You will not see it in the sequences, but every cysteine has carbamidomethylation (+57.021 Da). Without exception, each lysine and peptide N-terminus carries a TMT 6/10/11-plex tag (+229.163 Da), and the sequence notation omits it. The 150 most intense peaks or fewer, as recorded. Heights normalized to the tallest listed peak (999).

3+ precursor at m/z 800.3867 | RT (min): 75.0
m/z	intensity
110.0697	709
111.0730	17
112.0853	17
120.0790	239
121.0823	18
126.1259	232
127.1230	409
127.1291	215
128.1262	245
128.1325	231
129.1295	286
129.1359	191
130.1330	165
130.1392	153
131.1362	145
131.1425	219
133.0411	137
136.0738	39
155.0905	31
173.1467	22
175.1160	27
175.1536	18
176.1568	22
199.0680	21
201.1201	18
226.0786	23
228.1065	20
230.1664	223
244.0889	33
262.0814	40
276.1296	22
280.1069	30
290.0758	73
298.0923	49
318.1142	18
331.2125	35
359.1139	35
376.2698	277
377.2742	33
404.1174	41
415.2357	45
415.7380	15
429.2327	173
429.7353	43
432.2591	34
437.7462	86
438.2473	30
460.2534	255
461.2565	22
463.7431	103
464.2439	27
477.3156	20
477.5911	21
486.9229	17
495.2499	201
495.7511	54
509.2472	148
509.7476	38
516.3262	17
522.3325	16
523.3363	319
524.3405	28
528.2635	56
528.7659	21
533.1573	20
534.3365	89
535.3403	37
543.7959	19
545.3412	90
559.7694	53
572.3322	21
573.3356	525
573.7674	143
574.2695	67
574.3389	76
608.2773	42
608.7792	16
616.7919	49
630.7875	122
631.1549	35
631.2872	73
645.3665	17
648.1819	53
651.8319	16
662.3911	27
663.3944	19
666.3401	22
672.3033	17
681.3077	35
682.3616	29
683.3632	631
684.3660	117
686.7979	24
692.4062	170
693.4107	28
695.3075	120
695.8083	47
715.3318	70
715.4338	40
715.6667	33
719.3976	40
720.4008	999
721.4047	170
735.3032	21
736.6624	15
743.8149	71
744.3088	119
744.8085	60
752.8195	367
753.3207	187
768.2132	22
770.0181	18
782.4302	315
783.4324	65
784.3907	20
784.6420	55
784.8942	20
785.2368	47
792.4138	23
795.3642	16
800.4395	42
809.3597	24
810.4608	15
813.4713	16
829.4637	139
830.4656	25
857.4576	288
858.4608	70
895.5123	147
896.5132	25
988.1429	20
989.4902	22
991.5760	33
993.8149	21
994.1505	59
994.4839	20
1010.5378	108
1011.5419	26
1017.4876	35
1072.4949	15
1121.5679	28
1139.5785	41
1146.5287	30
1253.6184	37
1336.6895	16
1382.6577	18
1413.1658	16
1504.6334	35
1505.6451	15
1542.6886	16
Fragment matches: [(376.27, "y_1"), (523.34, "y_2"), (683.36, "y_3"), (782.43, "y_4"), (895.51, "y_5"), (1010.54, "y_6"), (1139.58, "y_7"), (1253.62, "y_8"), (1382.66, "y_9"), (1542.69, "y_10"), (331.21, "b_1"), (460.25, "b_2"), (573.34, "b_3"), (720.40, "b_4"), (857.46, "b_5"), (429.23, "b_5²⁺"), (1017.49, "b_6"), (509.25, "b_6²⁺"), (1146.53, "b_7"), (573.77, "b_7²⁺"), (630.79, "b_8²⁺"), (695.31, "b_9²⁺"), (1504.63, "b_10"), (752.82, "b_10²⁺"), (809.36, "b_11²⁺"), (666.34, "y_3-NH3"), (1121.57, "y_7-H2O"), (686.80, "b_9-NH3²⁺"), (743.81, "b_10-H2O²⁺"), (744.31, "b_10-NH3²⁺"), (432.26, "a_2"), (545.34, "a_3"), (692.41, "a_4"), (829.46, "a_5"), (989.49, "a_6"), (226.08, "internal EN-H2O"), (244.09, "internal EN"), (262.08, "internal CE-CO"), (290.08, "internal CE"), (298.09, "internal HC"), (359.11, "internal NED"), (404.12, "internal CEN"), (533.16, "internal CENE"), (110.07, "immonium H"), (120.08, "immonium F"), (133.04, "immonium C(cam)"), (230.17, "whole tag"), (126.13, "reporter"), (127.12, "reporter"), (127.13, "reporter"), (128.13, "reporter"), (128.13, "reporter"), (129.13, "reporter"), (129.14, "reporter"), (130.13, "reporter"), (130.14, "reporter"), (131.14, "reporter"), (131.14, "reporter"), (111.07, "immonium H 13C"), (121.08, "immonium F 13C"), (377.27, "y_1 13C"), (429.74, "b_5²⁺ 13C"), (461.26, "b_2 13C"), (509.75, "b_6²⁺ 13C"), (524.34, "y_2 13C"), (574.27, "b_7²⁺ 13C"), (574.34, "b_3 13C"), (631.29, "b_8²⁺ 13C"), (684.37, "y_3 13C"), (693.41, "a_4 13C"), (695.81, "b_9²⁺ 13C"), (721.40, "b_4 13C"), (744.81, "b_10-NH3²⁺ 13C"), (753.32, "b_10²⁺ 13C"), (783.43, "y_4 13C"), (830.47, "a_5 13C"), (858.46, "b_5 13C"), (896.51, "y_5 13C"), (1011.54, "y_6 13C"), (1505.65, "b_10 13C")]
Peptide matches: {"TELFHCENEDLVCFK": "99%"}
Modifications: only the fixed ones; Chemical formula: C100[13C]8H165N23[15N]2O32S2; Explained intensity: 83%; Backbone bonds with an ion: 14 of 14; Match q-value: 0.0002

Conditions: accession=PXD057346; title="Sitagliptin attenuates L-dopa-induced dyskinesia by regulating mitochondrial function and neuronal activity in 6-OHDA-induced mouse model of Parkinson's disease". Sample origin: Mus musculus. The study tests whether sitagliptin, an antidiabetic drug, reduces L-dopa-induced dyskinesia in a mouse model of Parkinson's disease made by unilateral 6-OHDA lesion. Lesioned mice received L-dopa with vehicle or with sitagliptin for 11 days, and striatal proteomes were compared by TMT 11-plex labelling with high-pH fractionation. Sample details: run type: fraction series; material: striatum; mixed conditions: vehicle + L-dopa and sitagliptin + L-dopa; fraction: fraction 09. The proteins underwent trypsin digestion. Acquired on Orbitrap Exploris 240 with HCD.